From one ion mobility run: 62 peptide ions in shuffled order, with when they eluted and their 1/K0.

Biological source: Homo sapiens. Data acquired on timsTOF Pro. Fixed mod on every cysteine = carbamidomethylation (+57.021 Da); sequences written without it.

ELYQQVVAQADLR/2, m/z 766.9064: 60.4 min, 1/K0 1.049
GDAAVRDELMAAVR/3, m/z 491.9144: 51.7 min, 1/K0 0.792
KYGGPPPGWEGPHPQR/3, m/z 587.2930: 30.3 min, 1/K0 0.882
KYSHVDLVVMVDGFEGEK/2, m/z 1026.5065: 64.6 min, 1/K0 1.192
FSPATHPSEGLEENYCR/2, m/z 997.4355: 38.7 min, 1/K0 1.166
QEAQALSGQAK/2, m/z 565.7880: 17.0 min, 1/K0 0.897
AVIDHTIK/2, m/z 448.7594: 21.0 min, 1/K0 0.835
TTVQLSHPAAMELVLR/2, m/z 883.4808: 63.5 min, 1/K0 1.161
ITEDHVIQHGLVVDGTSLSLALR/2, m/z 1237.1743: 71.2 min, 1/K0 1.317
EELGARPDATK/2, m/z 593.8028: 19.3 min, 1/K0 0.915
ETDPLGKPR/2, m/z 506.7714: 18.9 min, 1/K0 0.867
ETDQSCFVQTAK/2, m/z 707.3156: 30.4 min, 1/K0 1.017
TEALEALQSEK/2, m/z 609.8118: 39.8 min, 1/K0 0.925
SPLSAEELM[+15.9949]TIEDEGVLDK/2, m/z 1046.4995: 76.2 min, 1/K0 1.191
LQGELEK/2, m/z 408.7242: 18.2 min, 1/K0 0.780
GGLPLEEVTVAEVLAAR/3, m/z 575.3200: 94.4 min, 1/K0 0.867
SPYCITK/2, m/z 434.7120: 24.0 min, 1/K0 0.788
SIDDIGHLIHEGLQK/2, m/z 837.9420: 63.0 min, 1/K0 1.142
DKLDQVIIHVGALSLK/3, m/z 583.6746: 71.8 min, 1/K0 0.886
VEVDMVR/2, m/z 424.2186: 34.0 min, 1/K0 0.794
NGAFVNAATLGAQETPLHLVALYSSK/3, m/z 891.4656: 87.5 min, 1/K0 1.015
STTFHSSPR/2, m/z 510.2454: 4.1 min, 1/K0 0.840
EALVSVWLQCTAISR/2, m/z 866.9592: 84.2 min, 1/K0 1.102
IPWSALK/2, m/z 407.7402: 47.3 min, 1/K0 0.775
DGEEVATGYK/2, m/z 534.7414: 26.0 min, 1/K0 0.824
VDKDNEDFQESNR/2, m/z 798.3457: 19.0 min, 1/K0 1.022
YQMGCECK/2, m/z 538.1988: 18.7 min, 1/K0 0.860
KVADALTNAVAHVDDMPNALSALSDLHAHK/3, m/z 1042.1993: 80.5 min, 1/K0 1.167
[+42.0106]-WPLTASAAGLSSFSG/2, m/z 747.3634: 79.0 min, 1/K0 1.080
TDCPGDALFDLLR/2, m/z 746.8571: 92.2 min, 1/K0 1.009
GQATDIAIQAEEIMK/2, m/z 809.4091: 69.9 min, 1/K0 1.066
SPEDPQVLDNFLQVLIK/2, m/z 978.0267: 106.4 min, 1/K0 1.187
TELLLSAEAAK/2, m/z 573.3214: 48.3 min, 1/K0 0.925
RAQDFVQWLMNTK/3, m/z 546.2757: 78.0 min, 1/K0 0.833
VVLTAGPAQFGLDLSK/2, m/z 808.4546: 78.1 min, 1/K0 1.084
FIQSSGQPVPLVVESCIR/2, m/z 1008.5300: 70.7 min, 1/K0 1.193
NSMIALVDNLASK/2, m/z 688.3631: 74.6 min, 1/K0 1.010
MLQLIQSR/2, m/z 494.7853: 47.1 min, 1/K0 0.846
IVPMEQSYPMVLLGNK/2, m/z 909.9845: 79.3 min, 1/K0 1.122
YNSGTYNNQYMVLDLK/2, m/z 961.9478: 65.0 min, 1/K0 1.174
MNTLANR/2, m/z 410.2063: 15.7 min, 1/K0 0.769
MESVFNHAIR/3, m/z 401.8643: 38.5 min, 1/K0 0.767
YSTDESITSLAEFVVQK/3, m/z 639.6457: 87.5 min, 1/K0 0.855
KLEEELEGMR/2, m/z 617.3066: 37.0 min, 1/K0 0.939
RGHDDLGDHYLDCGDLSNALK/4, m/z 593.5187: 51.8 min, 1/K0 0.882
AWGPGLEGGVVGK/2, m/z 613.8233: 52.5 min, 1/K0 0.913
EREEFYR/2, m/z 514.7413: 19.0 min, 1/K0 0.855
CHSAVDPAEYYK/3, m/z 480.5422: 33.8 min, 1/K0 0.807
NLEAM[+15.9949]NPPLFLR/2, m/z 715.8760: 64.1 min, 1/K0 0.995
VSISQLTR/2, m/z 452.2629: 39.4 min, 1/K0 0.804
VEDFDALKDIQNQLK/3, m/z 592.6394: 70.0 min, 1/K0 0.895
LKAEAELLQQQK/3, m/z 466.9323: 34.5 min, 1/K0 0.778
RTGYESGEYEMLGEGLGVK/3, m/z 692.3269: 58.6 min, 1/K0 0.954
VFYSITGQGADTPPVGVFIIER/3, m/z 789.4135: 93.1 min, 1/K0 1.052
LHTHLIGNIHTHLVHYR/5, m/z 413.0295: 33.5 min, 1/K0 0.792
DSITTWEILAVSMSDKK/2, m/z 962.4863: 85.1 min, 1/K0 1.233
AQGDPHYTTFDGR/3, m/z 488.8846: 28.3 min, 1/K0 0.792
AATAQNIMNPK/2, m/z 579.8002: 28.8 min, 1/K0 0.895
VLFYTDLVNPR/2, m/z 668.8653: 71.6 min, 1/K0 1.015
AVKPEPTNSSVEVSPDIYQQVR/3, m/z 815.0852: 51.6 min, 1/K0 0.962
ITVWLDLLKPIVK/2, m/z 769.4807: 94.6 min, 1/K0 1.071
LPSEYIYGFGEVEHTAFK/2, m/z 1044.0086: 74.4 min, 1/K0 1.267